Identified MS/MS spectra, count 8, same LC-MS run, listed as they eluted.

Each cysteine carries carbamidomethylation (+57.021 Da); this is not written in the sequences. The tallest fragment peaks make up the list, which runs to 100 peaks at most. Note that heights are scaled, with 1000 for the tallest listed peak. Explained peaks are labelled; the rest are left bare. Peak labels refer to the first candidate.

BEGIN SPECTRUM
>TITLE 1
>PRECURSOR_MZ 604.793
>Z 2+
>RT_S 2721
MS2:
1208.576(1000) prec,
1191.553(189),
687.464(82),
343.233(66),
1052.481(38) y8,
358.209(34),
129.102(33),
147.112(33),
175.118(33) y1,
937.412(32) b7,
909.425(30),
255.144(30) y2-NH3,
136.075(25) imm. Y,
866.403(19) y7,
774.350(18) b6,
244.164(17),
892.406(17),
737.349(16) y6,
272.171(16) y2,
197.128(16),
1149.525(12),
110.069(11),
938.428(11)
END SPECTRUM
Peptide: RWETNSYPR
How sure: 90%
Alternative assignments: none
Molecular formula: C53H77N17O16; Bonds covered: 6 of 8; Precursor neutral mass: 1207.571 Da

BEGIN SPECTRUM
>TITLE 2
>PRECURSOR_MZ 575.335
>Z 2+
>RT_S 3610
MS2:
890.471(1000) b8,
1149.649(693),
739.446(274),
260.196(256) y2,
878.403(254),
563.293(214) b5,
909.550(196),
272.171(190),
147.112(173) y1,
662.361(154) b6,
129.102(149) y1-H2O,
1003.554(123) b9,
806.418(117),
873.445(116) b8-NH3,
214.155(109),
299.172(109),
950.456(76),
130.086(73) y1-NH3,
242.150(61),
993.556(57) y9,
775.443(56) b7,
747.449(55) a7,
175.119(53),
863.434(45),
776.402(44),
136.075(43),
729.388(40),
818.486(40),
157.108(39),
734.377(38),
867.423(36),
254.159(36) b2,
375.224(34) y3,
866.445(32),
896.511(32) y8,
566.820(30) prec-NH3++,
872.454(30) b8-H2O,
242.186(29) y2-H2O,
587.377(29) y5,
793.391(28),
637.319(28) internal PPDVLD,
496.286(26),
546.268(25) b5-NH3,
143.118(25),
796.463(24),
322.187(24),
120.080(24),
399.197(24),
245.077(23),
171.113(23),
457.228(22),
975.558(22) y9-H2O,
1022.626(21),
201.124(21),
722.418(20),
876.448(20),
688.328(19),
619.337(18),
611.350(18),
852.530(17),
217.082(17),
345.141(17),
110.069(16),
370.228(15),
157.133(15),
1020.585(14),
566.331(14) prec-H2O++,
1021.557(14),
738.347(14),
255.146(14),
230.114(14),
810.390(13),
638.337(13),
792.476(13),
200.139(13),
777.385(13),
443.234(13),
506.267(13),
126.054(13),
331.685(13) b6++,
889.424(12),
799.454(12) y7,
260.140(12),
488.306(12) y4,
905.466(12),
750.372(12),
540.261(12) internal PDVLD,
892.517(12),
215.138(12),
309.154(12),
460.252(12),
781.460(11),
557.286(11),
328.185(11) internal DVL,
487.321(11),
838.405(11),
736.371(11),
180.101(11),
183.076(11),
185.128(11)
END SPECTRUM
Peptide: RPPPDVLDLK
How sure: 99%
Alternative assignments: none
Molecular formula: C52H88N14O15; Bonds covered: 8 of 9; Precursor neutral mass: 1148.655 Da

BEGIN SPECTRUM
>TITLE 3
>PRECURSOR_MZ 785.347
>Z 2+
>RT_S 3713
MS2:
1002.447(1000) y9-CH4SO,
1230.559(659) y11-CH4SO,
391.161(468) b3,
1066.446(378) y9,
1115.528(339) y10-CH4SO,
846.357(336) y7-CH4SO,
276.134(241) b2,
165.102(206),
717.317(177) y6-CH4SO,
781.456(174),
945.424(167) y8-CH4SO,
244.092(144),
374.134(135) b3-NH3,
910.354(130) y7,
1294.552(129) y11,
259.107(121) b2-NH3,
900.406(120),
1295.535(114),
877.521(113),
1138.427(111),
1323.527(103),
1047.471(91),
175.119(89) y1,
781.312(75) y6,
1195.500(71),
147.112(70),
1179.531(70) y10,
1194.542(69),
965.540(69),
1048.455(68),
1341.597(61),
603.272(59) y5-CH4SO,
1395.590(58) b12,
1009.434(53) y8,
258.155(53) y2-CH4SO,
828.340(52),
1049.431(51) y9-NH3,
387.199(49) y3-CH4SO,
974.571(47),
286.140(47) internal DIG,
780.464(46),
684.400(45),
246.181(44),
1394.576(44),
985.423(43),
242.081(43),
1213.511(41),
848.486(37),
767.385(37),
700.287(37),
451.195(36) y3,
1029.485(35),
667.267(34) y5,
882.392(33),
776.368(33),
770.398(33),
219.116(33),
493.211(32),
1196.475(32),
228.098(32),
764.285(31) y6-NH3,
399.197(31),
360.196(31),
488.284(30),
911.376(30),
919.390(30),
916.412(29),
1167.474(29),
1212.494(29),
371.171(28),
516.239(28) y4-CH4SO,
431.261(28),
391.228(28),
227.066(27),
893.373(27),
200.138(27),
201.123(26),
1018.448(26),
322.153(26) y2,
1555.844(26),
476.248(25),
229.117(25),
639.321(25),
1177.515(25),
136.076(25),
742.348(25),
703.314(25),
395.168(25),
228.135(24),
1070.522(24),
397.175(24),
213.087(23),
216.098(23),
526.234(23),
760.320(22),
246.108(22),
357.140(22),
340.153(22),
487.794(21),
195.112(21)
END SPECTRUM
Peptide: FQDIGVENSEEM(+15.99)R
How sure: 99%
Alternative assignments: none
Molecular formula: C64H100N18O26S; Bonds covered: 10 of 12; Precursor neutral mass: 1568.679 Da

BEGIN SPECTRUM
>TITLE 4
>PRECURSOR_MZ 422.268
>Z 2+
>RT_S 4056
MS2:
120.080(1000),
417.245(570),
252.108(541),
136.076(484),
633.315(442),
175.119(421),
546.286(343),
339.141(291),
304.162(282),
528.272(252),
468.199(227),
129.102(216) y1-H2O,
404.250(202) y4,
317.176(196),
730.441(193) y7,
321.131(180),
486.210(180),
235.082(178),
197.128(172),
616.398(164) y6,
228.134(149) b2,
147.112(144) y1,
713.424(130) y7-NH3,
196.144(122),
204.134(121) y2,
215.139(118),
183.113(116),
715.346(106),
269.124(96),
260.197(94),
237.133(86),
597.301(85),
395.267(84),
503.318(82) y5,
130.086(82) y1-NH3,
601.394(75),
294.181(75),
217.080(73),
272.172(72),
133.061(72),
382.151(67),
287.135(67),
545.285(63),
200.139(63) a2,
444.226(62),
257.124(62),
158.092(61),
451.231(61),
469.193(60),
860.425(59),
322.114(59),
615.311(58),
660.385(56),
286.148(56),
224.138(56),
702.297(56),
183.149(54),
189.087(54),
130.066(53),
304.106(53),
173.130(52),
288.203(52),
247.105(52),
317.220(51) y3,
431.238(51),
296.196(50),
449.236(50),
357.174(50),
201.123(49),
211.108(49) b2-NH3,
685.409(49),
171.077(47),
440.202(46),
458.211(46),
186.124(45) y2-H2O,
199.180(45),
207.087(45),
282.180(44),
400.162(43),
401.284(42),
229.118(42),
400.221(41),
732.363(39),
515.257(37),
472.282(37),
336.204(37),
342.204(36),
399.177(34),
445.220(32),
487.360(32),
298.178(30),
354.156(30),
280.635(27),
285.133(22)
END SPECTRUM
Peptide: LNLVSLGK
How sure: 90%
Alternative assignments: none
Molecular formula: C38H70N10O11; Bonds covered: 7 of 7; Precursor neutral mass: 842.521 Da

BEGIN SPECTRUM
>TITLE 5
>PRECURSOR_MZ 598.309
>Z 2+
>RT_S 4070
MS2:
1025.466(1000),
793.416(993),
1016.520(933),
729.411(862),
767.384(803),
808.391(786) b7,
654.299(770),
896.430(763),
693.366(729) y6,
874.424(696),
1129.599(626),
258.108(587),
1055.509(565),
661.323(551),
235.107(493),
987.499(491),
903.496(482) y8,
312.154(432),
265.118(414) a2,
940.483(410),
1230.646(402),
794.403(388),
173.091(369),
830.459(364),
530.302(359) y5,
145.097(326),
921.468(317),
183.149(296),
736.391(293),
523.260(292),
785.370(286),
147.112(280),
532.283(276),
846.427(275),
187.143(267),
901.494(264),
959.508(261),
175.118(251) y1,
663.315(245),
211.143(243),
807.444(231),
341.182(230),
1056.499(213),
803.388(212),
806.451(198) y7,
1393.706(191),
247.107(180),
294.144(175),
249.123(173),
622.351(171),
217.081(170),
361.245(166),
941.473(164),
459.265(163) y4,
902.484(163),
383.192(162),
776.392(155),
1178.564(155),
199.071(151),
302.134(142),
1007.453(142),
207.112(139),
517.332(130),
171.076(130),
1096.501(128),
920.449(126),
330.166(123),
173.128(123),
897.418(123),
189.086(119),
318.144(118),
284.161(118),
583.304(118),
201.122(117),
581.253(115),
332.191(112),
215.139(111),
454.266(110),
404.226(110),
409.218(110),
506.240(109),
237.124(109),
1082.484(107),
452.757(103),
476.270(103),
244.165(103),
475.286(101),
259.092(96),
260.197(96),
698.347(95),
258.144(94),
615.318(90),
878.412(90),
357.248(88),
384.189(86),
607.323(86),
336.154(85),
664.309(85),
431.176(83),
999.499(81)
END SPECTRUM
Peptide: EYPLYAAVNR
How sure: 90%
Alternative assignments: none
Molecular formula: C55H82N14O16; Bonds covered: 7 of 9; Precursor neutral mass: 1194.603 Da
Likely interfering peptide: ESIAYTLDATPDKIEK (3+, m/z 598.64): y1 147.112, b2 217.081, b3 330.166, y4 517.332, y6 729.411, y7 830.459, y8 901.494, y9 1016.520, y10 1129.599, y11 1230.646

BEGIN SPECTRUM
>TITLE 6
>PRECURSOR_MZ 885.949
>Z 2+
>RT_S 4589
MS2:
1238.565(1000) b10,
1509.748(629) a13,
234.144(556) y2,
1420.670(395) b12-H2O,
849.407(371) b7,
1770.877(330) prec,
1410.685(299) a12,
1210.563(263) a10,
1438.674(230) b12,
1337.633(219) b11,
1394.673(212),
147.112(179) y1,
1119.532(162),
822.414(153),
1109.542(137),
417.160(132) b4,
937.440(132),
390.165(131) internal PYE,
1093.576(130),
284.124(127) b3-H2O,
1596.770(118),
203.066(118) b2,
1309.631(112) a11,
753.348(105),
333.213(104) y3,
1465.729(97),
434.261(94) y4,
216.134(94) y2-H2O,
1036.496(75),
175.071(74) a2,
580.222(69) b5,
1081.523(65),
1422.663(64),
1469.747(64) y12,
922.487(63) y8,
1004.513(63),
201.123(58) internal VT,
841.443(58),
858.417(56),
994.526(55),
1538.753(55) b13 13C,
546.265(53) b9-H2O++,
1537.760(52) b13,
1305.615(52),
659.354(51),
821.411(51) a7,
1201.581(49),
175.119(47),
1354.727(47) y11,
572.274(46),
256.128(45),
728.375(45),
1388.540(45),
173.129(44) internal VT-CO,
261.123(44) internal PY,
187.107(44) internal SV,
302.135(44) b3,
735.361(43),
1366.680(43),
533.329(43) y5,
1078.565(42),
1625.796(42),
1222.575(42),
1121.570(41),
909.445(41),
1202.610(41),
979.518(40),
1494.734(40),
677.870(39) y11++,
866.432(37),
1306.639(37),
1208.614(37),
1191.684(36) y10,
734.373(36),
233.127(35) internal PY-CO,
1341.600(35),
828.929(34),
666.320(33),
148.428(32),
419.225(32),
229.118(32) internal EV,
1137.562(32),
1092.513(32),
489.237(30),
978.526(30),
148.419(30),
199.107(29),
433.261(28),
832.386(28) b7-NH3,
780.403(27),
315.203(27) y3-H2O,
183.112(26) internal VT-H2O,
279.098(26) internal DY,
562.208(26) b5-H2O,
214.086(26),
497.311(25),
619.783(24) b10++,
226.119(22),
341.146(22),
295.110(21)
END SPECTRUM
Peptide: DSVDYLRPYEVTVSK
How sure: 99%
Alternative assignments: none
Molecular formula: C79H123N19O27; Bonds covered: 10 of 14; Precursor neutral mass: 1769.883 Da

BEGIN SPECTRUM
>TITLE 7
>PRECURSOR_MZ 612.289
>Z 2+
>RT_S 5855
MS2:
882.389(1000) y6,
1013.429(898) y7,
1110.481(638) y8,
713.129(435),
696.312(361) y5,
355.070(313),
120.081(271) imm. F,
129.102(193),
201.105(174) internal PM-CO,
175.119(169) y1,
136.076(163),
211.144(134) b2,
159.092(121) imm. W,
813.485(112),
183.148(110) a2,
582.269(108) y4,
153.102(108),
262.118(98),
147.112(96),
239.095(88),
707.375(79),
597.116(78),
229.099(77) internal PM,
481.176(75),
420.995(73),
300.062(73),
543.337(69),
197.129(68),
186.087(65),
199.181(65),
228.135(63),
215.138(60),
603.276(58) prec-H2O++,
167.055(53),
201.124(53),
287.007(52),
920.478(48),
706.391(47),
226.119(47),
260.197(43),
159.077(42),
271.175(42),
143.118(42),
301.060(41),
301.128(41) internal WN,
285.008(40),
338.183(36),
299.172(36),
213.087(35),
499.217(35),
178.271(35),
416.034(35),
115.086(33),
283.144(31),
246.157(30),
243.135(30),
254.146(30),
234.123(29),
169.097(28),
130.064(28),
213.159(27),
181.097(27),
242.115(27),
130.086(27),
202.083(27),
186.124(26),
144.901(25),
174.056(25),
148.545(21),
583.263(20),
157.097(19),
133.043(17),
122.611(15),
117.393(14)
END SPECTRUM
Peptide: LPMWNMFER
How sure: 99%
Alternative assignments: none
Molecular formula: C56H82N14O13S2; Bonds covered: 6 of 8; Precursor neutral mass: 1222.563 Da

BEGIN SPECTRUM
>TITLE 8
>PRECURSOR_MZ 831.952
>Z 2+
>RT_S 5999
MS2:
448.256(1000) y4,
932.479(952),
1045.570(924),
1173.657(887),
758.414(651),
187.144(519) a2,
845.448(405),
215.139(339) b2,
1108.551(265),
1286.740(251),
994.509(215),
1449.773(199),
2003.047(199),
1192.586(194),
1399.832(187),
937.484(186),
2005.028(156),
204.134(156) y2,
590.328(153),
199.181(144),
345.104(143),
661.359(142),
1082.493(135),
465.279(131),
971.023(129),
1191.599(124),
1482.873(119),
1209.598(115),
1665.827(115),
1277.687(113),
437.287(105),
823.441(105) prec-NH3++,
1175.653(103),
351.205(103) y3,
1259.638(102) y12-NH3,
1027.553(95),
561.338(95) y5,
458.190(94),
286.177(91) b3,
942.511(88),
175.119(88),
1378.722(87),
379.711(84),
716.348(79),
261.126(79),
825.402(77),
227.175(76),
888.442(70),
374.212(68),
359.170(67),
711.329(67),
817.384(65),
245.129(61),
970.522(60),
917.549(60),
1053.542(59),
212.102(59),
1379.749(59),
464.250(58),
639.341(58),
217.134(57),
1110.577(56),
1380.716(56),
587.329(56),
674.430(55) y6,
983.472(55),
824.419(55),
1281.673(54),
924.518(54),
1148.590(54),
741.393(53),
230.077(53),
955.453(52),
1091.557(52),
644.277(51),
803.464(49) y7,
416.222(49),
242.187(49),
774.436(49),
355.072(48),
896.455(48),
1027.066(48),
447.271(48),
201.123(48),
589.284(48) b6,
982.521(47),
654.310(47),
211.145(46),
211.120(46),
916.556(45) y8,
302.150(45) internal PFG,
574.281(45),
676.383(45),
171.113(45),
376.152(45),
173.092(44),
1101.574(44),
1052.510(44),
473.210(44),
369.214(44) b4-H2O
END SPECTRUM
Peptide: TLATSDSALELIPFGK
How sure: 99%
Alternative assignments: none
Molecular formula: C75H123N17O25; Bonds covered: 10 of 15; Precursor neutral mass: 1661.889 Da
Likely interfering peptide: IITHPNFNGNTLDNDIM(+15.99)LIKLSSPATLNSR (4+, m/z 832.19): y1 175.119, b2 227.175, b4 465.279, y5 590.328, y6 661.359, b6 676.383, y7 758.414, y8 845.448, y9 932.479, b8 937.484, b9 994.509, y10 1045.570, b10 1108.551, y11 1173.657, b11 1209.598, y12 1286.740, y13 1399.832

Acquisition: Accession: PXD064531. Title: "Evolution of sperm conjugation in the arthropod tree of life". Conditions of this sample: organism: Cuerna striata; material: spermatostyles (pooled from several males); extract: SDS-PAGE gel slice, in-gel tryptic digest; fraction: gel slice 2. enzyme=trypsin. Analysis was carried out on Orbitrap Fusion Lumos.